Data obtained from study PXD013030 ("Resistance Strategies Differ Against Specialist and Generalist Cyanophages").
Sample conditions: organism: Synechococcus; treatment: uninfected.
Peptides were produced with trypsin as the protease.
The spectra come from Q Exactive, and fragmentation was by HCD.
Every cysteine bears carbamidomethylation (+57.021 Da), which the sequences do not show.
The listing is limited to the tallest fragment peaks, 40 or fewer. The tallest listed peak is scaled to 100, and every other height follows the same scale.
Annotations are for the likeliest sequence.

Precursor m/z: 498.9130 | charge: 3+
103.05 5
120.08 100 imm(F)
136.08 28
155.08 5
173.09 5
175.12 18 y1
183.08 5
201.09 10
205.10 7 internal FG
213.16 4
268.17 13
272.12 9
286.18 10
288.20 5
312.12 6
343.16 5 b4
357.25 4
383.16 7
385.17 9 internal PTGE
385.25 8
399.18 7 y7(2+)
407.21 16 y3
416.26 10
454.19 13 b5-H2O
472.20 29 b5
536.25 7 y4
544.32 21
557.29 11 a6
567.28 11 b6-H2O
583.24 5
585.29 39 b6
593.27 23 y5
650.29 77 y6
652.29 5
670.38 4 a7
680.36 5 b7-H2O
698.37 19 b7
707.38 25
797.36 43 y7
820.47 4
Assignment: SPTGEIIFGGETMR
Assignment confidence: 99%
Alternatives: none
Elemental formula: C64H103N17O22S
Monoisotopic mass: 1493.7184 Da
Mass error: -0.8 ppm
Matched intensity: 69%
Cleavages seen: 9 of 13
Measured neutral mass: 1493.717 Da
Probable second peptide in the scan: EAEAAEALYQQIR (3+), giving 201.09: b2; 288.20: y2; 416.26: y3; 544.32: y4; 707.38: y5; 820.47: y6